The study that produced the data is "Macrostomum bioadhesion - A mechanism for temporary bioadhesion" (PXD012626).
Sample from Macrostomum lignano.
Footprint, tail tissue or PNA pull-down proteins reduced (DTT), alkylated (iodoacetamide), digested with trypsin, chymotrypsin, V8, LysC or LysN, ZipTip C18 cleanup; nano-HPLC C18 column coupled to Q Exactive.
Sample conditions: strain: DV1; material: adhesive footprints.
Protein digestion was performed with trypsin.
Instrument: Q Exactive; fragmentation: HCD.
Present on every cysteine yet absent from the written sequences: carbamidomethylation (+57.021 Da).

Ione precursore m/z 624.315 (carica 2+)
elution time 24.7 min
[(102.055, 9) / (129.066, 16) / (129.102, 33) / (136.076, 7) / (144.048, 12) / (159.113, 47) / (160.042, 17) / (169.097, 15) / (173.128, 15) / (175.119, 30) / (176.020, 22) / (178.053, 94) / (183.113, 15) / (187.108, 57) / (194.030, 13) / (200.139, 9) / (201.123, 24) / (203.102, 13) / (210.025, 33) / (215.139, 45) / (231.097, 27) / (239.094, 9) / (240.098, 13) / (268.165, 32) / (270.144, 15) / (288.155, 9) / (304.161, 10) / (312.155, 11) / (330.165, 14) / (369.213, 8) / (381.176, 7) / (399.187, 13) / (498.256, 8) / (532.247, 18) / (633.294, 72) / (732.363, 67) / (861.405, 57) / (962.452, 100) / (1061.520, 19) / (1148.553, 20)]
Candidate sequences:
#1 VSVTEVTNNER (confident)
Modifications: none
Molecular formula: C50H86N16O21
Explained intensity: 68%
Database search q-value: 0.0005
Interpreted peaks:
| m/z | ion |
|---|---|
| 102.055 | immonium E |
| 159.113 | a2 |
| 169.097 | b2-H2O |
| 173.128 | int. VT-CO |
| 175.119 | y1 |
| 183.113 | int. VT-H2O |
| 187.108 | b2 |
| 201.123 | int. VT |
| 203.102 | int. TE-CO |
| 231.097 | int. TE |
| 268.165 | b3-H2O |
| 270.144 | int. SVT-H2O |
| 288.155 | int. SVT |
| 304.161 | y2 |
| 312.155 | int. VTE-H2O |
| 330.165 | int. VTE |
| 369.213 | b4-H2O |
| 498.256 | b5-H2O |
| 532.247 | y4 |
| 633.294 | y5 |
| 732.363 | y6 |
| 861.405 | y7 |
| 962.452 | y8 |
| 1061.520 | y9 |
| 1148.553 | y10 |